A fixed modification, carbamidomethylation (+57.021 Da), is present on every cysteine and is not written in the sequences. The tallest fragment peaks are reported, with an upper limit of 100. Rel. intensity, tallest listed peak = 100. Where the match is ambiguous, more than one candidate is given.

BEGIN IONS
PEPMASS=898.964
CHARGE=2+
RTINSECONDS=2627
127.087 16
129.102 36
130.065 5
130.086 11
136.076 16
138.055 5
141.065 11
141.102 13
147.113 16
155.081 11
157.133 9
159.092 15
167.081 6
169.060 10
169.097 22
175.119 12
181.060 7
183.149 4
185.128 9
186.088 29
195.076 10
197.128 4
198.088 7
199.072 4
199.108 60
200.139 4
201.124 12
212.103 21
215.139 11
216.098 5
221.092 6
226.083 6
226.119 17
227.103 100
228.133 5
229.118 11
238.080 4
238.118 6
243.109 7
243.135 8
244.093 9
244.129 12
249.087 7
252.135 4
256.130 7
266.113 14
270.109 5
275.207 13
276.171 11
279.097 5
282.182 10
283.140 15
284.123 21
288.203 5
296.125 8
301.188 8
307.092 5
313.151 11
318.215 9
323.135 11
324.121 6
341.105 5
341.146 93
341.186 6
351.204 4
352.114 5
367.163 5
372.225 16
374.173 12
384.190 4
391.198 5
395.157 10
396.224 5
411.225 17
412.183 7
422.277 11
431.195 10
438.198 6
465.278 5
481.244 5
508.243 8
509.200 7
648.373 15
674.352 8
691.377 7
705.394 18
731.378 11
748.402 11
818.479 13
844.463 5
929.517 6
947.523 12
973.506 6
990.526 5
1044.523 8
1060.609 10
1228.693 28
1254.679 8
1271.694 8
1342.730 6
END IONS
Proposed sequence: none found

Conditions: The enzyme used for digestion was trypsin. Ion dissociation was performed by HCD.